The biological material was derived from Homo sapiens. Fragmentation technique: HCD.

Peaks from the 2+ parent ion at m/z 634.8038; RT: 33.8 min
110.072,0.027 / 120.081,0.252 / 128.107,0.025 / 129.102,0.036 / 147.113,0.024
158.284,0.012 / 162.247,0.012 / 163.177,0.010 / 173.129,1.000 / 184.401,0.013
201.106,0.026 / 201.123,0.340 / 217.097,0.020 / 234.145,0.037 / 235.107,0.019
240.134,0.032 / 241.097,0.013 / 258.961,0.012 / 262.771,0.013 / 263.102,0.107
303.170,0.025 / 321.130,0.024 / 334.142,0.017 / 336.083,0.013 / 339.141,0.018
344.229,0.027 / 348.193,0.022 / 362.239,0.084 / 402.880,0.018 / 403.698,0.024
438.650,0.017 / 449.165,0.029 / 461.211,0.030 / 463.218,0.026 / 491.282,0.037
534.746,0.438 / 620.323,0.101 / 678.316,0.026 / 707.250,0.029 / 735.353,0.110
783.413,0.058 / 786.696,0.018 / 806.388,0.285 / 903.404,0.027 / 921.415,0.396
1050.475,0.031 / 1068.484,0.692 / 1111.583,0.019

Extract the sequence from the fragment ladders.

Precursor record: m/z 634.8038 | charge 2+ | neutral mass 1267.593 Da.

Reading the y ions from the C-terminus, with water plus a proton (19.018) as the start:
y1 147.113: +128.095 = K
y2 234.145: +87.032 = S
y3 362.239: +128.094 = K
y4 491.282: +129.043 = E
y5 620.323: +129.041 = E
y6 735.353: +115.030 = D
y7 806.388: +71.035 = A
y8 921.415: +115.027 = D
y9 1068.484: +147.069 = F
Last y -> MH+ (whole peptide): 200.12 = tentatively L/I + S, or T + V, order unknown

Here is the b series, read from the N-terminus and starting from a proton (1.007):
b2 201.123: +200.116 = tentatively L/I + S, or T + V, order unknown
b3 348.193: +147.070 = F
b4 463.218: +115.025 = D

Partial sequence: [200.116 Da]FDADEEKSK.

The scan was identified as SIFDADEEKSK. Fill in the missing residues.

Gap 200.116 -> SI (200.116)
Peptide mass: 1267.593 Da (calculated).

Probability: 99%
What each peak is: 120.08 [immonium F], 129.10 [y(1)-H2O], 147.11 [y(1)], 173.13 [a(2)], 201.12 [b(2)], 234.15 [y(2)], 235.11 [int. FD-CO], 263.10 [int. FD], 334.14 [int. FDA], 344.23 [y(3)-H2O], 348.19 [b(3)], 362.24 [y(3)], 403.70 [y(7)++], 449.17 [int. FDAD], 461.21 [y(8)++], 463.22 [b(4)], 491.28 [y(4)], 534.75 [y(9)++], 620.32 [y(5)], 735.35 [y(6)], 806.39 [y(7)], 903.40 [y(8)-H2O], 921.42 [y(8)], 1050.48 [y(9)-H2O], 1068.48 [y(9)]